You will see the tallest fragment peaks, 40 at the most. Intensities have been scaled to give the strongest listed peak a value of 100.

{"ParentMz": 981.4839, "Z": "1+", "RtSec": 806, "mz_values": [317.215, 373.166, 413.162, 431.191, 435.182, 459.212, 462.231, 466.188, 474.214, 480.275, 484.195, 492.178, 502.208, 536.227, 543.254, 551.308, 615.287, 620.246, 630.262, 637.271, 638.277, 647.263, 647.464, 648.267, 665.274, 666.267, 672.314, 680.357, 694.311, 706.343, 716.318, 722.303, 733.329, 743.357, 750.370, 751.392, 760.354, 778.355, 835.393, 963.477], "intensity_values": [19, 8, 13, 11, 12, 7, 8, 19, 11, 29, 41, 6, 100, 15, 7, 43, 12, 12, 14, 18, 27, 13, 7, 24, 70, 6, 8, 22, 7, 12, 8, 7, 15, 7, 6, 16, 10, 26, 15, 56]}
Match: ETAEAYLGK (confident)
Elemental formula: C43H68N10O16 | Explained intensity: 70% | Protein: Endoplasmic reticulum chaperone BiP (HSPA5, P11021) | Taxon: Homo sapiens | Neutral mass: 980.477 Da
Matched peaks: {"y3": 317.215, "y4": 480.275, "y5": 551.308, "y6": 680.357, "y7": 751.392, "b5": 502.208, "b6": 665.274, "b7": 778.355, "b8": 835.393, "b4-H2O": 413.162, "b5-H2O": 484.195, "b6-H2O": 647.263, "b7-H2O": 760.354, "a5": 474.214, "a6": 637.271, "a7": 750.370, "p-H2O": 963.477, "TAEA internal": 373.166, "AEAY internal": 435.182, "b6 isotope": 666.267}

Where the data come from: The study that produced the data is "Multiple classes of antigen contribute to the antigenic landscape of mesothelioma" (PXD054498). This one is from Homo sapiens. Sample conditions: material: pleural effusion cells; clinical group: epithelioid malignant pleural mesothelioma; extract: HLA class I peptides (W6/32 immunoprecipitation). Enzyme field: none; sample not digested. Instrument of acquisition: Bruker Daltonics timsTOF series.